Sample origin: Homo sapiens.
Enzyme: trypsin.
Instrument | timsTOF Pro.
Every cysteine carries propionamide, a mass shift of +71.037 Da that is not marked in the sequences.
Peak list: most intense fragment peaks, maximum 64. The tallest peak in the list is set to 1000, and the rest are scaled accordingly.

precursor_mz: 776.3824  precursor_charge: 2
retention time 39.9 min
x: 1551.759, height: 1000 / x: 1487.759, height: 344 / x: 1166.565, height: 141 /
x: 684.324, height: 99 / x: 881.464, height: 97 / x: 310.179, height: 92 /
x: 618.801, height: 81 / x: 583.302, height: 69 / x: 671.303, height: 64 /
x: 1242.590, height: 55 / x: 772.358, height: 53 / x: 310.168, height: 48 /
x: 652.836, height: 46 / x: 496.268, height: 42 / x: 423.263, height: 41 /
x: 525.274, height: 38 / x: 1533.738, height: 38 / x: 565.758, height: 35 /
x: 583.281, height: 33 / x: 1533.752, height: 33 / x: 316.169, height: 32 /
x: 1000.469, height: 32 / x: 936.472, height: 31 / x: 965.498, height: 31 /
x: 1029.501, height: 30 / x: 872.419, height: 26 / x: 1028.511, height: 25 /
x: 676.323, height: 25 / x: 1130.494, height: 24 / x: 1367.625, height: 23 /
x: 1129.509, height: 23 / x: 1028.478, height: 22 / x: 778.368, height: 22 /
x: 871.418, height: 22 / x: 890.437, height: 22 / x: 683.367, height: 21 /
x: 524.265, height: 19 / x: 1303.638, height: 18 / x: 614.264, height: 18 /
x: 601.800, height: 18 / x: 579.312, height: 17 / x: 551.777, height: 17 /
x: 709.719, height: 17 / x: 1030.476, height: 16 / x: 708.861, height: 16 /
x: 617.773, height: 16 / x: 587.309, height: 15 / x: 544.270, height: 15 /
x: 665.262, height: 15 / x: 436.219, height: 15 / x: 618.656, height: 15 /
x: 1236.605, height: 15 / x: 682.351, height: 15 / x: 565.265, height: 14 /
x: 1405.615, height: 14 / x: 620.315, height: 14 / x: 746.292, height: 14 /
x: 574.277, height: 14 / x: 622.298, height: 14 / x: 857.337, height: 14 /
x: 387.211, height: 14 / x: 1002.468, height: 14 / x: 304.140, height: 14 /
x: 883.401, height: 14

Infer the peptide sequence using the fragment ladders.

From precursor m/z 776.3824 and charge 2+, the neutral mass comes to 1550.750 Da.

The y ions, taken from the C-terminus, build up from water plus a proton (19.018):
y2 310.179: +291.161 = a gap, perhaps K + Y
y3 423.263: +113.084 = L/I
y? 881.464: +458.201 = an open gap
y? 1028.511: +147.047 = M(+15.99)
y? 1236.605: +208.094 = a gap, perhaps A + H
y? 1367.625: +131.020 = M
Step from the final y ion to the whole peptide (MH+): 184.13 = a gap, perhaps A + L/I

b series from the N-terminal end, starting value H+ (1.007):
b? 316.169: +315.162 = an open gap
b? 387.211: +71.042 = A
b? 524.265: +137.054 = H
b? 671.303: +147.038 = M(+15.99)
b? 772.358: +101.055 = T
b? 871.418: +99.060 = V
b? 1000.469: +129.051 = E
b? 1129.509: +129.040 = E
b? 1242.590: +113.081 = L/I
Step from the last b ion to MH+ less water: 291.16 = a gap, perhaps K + Y

These singly charged ions give only part of the sequence: <184.13>MAHM(+15.99)TVEEL<291.161>. L = Leu or Ile.

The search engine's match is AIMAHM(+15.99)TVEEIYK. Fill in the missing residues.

AI accounts for the 184.13 gap (calc. 184.121).
YK accounts for the 291.161 gap (calc. 291.158).
Peptide mass: 1550.747 Da (calculated).

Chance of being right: 99%
Fragment assignments: 310.179 [y2], 423.263 [y3], 881.464 [y7], 1028.511 [y8], 583.281 [y9^2+], 1236.605 [y10], 618.801 [y10^2+], 1367.625 [y11], 684.324 [y11^2+], 316.169 [b3], 387.211 [b4], 524.265 [b5], 671.303 [b6], 772.358 [b7], 871.418 [b8], 436.219 [b8^2+], 1000.469 [b9], 1129.509 [b10], 565.265 [b10^2+], 1242.590 [b11], 574.277 [y9-H2O^2+], 1303.638 [y11-CH4SO], 936.472 [b9-CH4SO], 1551.759 [prec]